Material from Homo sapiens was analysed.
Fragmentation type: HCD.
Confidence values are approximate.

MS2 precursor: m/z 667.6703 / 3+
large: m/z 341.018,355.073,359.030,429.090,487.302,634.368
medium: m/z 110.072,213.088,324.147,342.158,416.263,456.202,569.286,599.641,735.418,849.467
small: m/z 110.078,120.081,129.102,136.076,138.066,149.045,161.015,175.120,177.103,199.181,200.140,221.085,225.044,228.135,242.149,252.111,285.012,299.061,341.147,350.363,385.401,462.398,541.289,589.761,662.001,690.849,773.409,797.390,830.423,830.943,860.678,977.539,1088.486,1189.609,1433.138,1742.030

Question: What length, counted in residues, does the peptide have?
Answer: 18 residues long.

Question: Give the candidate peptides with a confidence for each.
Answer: GFHNIKDPDQNTFAGLAR, 0.99

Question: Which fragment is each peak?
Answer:
175.120  y1 +R
416.263  y4 +GLA
487.302  y5 +A
634.368  y6 +F
735.418  y7 +T
849.467  y8 +N
1189.609  y11 +PDQ
773.409  y14^2 +IKD
830.423  y15^2 +N
599.641  y16^3 +H
342.158  b3 +GFH
456.202  b4 +N
569.286  b5 +I
324.147  b3-H2O
177.103  a2
541.289  a5
662.001  p-NH3^3
200.140  int(NI-CO)
213.088  int(DP)
228.135  int(NI)
252.111  int(HN)
341.147  int(PDQ)
110.072  imm(H)
120.081  imm(F)